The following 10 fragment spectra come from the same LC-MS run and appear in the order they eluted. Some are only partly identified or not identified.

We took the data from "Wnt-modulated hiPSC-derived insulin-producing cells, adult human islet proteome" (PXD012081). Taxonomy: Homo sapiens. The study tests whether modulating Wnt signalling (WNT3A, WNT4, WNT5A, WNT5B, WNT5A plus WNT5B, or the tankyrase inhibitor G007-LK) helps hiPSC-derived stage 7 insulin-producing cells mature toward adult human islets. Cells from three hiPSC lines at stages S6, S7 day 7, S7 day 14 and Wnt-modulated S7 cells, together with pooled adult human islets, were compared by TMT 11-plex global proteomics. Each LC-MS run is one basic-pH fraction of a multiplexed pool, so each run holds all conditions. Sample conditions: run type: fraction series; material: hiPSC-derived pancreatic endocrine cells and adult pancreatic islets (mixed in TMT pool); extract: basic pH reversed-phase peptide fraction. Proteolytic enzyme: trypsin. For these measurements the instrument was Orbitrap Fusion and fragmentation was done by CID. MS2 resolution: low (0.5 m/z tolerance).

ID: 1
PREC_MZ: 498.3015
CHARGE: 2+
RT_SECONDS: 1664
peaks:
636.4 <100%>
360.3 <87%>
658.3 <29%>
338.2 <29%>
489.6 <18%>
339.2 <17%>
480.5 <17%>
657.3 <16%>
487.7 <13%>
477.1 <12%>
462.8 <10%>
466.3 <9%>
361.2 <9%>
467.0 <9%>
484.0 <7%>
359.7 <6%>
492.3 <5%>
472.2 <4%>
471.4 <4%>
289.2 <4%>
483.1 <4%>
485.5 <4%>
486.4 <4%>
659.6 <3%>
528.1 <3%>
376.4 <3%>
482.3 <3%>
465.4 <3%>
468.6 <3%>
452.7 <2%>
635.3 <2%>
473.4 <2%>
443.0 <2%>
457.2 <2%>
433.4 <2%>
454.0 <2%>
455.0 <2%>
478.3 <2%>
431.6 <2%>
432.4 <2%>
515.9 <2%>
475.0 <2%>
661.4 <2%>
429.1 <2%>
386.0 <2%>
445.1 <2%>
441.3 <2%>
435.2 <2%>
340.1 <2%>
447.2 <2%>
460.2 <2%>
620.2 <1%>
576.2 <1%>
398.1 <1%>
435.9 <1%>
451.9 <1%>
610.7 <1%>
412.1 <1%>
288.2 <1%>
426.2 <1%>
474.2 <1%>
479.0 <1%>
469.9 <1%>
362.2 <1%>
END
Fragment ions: 289.2 (y3 +GGR), 360.3 (y4 +A), 480.5 (b2 +(tmt)-LH), 636.4 (b4 +VG), 489.6 (precursor-H2O²⁺), 361.2 (y4 M+1)
Best candidate: (tmt)-LHVGAGGR
Conf.: uncertain, 60%

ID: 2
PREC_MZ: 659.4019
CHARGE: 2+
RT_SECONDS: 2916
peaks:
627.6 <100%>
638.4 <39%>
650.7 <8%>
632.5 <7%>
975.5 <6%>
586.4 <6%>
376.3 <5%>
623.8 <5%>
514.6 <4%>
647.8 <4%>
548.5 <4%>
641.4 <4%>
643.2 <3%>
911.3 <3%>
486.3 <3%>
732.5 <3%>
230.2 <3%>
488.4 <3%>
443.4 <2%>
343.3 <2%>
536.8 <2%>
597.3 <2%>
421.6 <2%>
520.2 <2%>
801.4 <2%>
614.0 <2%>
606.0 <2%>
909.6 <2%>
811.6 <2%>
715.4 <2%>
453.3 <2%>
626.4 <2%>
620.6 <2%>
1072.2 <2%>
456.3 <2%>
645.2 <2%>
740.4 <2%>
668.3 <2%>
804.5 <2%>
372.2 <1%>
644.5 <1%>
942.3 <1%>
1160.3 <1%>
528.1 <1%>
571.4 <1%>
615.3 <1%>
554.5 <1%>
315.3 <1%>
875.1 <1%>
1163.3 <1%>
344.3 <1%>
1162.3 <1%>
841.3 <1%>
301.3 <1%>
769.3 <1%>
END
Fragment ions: 376.3 (y1 +K(tmt)), 586.4 (y3 +PI), 443.4 (b3 +(tmt)-AAA), 514.6 (b4 +A), 732.5 (b6 +M(ox)A), 650.7 (precursor-H2O²⁺)
Best candidate: (tmt)-AAAAM(ox)APIK(tmt)
Conf.: probable, 90%

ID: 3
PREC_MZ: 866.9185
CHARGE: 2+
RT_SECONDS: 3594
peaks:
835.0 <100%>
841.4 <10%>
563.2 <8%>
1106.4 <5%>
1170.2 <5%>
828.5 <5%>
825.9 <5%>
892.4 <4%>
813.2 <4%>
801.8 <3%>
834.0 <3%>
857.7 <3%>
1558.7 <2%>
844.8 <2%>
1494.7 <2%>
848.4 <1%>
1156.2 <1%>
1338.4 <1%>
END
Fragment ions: 563.2 (y5), 841.4 (y7 +YD), 892.4 (b6), 1558.7 (b12), 857.7 (precursor-H2O²⁺)
Best candidate: (tmt)-TVM(ox)SLDYDSVSDR
Conf.: probable, 90%

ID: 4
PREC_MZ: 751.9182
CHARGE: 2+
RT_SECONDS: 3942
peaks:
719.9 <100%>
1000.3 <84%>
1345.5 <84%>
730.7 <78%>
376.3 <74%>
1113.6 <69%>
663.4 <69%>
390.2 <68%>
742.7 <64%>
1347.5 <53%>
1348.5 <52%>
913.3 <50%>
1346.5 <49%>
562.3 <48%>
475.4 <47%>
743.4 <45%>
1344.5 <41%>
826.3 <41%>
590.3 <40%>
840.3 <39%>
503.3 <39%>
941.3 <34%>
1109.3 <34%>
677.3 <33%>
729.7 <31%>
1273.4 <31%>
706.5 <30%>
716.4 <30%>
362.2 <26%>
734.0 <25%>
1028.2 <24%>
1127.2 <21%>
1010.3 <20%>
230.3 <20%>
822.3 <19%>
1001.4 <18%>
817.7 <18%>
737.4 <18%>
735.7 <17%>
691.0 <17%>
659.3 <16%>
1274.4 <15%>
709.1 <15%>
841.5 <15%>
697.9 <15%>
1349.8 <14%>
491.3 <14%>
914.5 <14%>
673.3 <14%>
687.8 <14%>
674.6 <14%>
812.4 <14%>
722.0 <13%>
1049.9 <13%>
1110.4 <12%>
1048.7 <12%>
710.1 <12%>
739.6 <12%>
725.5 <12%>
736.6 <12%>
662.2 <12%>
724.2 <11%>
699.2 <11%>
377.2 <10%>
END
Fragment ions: 376.3 (y1 +K(tmt)), 475.4 (y2 +V), 663.4 (y4 +TS), 826.3 (y5 +Y), 913.3 (y6 +S), 1000.3 (y7 +S), 1113.6 (y8 +L), 390.2 (b1 +(tmt)-C(cam)), 503.3 (b2 +L), 590.3 (b3 +S), 677.3 (b4 +S), 840.3 (b5 +Y), 941.3 (b6 +T), 659.3 (b4-H2O), 822.3 (b5-H2O), 362.2 (a1), 812.4 (a5), 562.3 (y3 or a3), 742.7 (precursor-H2O²⁺), 377.2 (y1 M+1), 841.5 (b5 M+1), 1001.4 (y7 M+1)
Best candidate: (tmt)-C(cam)LSSYTSVK(tmt)
Conf.: secure, 99%

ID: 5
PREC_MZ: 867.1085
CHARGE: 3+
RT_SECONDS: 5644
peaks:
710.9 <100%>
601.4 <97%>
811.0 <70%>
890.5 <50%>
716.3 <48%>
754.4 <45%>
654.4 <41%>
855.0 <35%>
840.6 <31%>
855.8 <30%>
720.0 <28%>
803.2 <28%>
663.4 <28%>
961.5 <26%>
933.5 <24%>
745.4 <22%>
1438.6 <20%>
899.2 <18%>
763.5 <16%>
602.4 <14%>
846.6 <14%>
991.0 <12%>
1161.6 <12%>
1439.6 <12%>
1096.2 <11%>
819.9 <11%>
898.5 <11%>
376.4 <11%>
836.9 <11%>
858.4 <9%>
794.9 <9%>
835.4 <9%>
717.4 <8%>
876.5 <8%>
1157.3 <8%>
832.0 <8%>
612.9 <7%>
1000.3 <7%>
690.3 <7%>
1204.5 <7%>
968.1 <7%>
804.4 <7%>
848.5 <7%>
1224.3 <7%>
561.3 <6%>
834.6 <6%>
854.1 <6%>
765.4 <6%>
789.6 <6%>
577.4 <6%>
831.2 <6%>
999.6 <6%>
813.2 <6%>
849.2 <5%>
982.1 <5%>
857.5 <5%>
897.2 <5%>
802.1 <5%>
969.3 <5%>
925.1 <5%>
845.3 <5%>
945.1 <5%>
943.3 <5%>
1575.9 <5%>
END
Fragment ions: 376.4 (y1 +K(tmt)), 601.4 (y3 +PQ), 716.3 (y4 +D), 890.5 (y6 +SS), 961.5 (y7 +A), 1161.6 (y9 +SL), 663.4 (b9²⁺), 1438.6 (b10 +I), 720.0 (b10²⁺), 763.5 (b11²⁺ +S), 819.9 (b12²⁺ +L), 899.2 (b14²⁺ +AS), 654.4 (b9-H2O²⁺), 710.9 (b10-H2O²⁺), 754.4 (b11-H2O²⁺), 811.0 (b12-H2O²⁺), 846.6 (b13-H2O²⁺), 933.5 (b15-H2O²⁺), 991.0 (b16-H2O²⁺), 602.4 (y3 M+1), 717.4 (y4 M+1), 1439.6 (b10 M+1)
Best candidate: (tmt)-SYEC(cam)QAQQTISLASSDPQK(tmt)
Conf.: secure, 99%

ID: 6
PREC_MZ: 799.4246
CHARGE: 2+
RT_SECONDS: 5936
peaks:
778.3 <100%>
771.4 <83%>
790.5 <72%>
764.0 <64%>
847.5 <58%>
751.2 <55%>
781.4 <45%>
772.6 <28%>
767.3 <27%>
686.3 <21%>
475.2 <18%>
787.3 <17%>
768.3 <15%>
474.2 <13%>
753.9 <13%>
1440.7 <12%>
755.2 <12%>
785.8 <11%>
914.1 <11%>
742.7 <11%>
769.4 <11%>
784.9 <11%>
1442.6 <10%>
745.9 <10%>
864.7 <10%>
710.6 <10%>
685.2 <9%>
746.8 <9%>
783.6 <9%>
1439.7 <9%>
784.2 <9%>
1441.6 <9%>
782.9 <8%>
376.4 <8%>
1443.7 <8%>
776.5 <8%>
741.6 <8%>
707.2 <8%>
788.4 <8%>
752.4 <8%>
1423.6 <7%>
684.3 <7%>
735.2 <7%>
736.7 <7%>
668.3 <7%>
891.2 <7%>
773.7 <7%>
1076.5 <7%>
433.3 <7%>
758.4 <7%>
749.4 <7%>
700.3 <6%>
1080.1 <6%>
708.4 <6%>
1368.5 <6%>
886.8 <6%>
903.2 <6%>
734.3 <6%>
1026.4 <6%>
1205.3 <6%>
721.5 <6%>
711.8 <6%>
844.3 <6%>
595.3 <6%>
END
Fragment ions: 684.3 (y6), 847.5 (y7 +Y), 1076.5 (y9 +ND), 1205.3 (y10 +E), 751.2 (b4), 914.1 (b5 +Y), 1423.6 (b10), 734.3 (b4-NH3), 790.5 (precursor-H2O²⁺), 752.4 (b4 M+1)
Best candidate: (tmt)-YENDYPSVILR
Conf.: secure, 98%

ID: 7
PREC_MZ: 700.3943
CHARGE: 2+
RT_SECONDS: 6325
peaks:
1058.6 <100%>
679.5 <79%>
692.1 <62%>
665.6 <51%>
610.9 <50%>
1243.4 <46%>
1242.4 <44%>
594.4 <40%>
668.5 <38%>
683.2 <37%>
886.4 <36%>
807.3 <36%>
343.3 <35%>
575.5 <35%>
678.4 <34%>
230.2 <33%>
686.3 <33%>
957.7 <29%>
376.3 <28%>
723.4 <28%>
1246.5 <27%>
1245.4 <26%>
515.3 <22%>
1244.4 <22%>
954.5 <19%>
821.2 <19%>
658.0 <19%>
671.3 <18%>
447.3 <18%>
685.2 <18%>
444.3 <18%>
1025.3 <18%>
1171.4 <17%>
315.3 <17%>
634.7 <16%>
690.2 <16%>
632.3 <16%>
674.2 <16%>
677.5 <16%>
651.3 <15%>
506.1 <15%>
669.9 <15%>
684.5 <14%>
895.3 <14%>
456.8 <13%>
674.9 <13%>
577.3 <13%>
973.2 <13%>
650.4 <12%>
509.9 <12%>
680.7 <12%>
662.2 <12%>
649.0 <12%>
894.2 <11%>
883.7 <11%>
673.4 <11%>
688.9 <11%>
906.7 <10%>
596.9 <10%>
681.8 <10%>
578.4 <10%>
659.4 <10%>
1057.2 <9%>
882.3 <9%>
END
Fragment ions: 376.3 (y1 +K(tmt)), 577.3 (y3 +NS), 343.3 (b1 +(tmt)-I), 315.3 (a1)
Best candidate: (tmt)-IYWMNSK(tmt)
Conf.: probable, 90%

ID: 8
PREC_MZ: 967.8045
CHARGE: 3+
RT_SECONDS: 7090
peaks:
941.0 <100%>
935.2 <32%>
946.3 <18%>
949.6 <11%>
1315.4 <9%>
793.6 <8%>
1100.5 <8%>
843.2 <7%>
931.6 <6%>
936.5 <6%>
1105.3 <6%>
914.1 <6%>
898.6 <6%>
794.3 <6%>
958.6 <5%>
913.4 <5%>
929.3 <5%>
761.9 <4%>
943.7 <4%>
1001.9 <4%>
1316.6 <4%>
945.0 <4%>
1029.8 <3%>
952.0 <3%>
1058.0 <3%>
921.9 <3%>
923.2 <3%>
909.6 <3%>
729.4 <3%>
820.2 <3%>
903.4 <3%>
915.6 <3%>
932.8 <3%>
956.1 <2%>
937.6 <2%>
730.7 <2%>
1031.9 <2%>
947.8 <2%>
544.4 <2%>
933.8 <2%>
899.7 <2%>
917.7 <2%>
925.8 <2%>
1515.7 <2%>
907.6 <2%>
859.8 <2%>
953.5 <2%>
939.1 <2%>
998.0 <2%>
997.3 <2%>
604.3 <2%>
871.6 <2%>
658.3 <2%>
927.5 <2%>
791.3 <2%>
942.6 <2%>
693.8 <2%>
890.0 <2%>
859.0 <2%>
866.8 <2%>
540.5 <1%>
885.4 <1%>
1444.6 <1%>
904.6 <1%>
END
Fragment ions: 1105.3 (y11), 1029.8 (y20²⁺), 843.2 (b5), 1315.4 (y13 or b9)
Best candidate: (tmt)-EAYHLPM(ox)PMAAEPLPSSSVSGEEAR
Conf.: favoured, 65%
Other candidates: (tmt)-EAYHLPMPM(ox)AAEPLPSSSVSGEEAR (outside chance, 25%)
The peaks do not settle the modification site.

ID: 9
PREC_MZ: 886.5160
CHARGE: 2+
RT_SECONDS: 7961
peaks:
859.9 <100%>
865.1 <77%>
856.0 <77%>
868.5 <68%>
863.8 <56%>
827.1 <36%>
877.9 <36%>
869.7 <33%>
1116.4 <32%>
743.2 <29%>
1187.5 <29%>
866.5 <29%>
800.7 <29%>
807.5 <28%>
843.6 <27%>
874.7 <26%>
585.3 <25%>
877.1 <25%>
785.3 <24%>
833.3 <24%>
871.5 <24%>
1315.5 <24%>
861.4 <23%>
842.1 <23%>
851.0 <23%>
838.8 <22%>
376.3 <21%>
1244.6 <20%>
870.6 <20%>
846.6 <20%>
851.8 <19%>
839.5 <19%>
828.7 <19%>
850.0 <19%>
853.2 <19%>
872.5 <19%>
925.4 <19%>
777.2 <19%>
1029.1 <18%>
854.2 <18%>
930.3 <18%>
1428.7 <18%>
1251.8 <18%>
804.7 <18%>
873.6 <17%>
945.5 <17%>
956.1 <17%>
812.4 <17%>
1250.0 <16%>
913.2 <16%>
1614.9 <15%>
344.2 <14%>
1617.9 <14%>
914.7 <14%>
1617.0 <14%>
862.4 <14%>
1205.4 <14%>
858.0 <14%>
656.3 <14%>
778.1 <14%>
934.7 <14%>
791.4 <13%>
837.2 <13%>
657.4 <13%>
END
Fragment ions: 1116.4 (y11), 1187.5 (y12 +A), 1315.5 (y13 +Q), 1428.7 (y14 +L), 344.2 (b1 +(tmt)-N), 585.3 (b3 +LQ), 656.3 (b4 +A), 743.2 (b5 +S), 913.2 (b7 +GL)
Best candidate: (tmt)-NLQASGLTTLGQALR
Conf.: secure, 99%

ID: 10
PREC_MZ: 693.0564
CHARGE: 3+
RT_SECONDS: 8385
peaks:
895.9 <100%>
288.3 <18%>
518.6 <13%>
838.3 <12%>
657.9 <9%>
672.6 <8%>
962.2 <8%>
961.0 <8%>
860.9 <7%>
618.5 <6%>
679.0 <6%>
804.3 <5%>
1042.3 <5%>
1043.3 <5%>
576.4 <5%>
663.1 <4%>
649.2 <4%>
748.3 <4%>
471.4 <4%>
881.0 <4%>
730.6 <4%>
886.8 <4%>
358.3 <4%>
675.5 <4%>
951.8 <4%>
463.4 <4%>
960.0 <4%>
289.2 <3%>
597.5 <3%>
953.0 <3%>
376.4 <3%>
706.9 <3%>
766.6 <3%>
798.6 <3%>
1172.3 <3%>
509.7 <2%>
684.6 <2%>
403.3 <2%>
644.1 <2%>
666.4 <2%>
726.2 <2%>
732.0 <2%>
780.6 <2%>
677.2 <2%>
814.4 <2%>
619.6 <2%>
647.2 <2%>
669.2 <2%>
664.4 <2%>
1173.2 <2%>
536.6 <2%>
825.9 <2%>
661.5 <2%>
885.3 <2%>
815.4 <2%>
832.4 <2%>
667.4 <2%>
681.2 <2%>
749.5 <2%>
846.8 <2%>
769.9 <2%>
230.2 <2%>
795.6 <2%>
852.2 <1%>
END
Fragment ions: 288.3 (y2 +LR), 403.3 (y3 +D), 518.6 (y6²⁺ +C(cam)K(tmt)D), 730.6 (y10²⁺), 358.3 (b1 +(tmt)-Q), 471.4 (b2 +I), 618.5 (b3 +F), 780.6 (b9²⁺), 838.3 (b10²⁺ +D), 895.9 (b11²⁺ +D), 619.6 (b3 M+1)
Best candidate: (tmt)-QIFPVLDC(cam)K(tmt)DDLR
Conf.: secure, 99%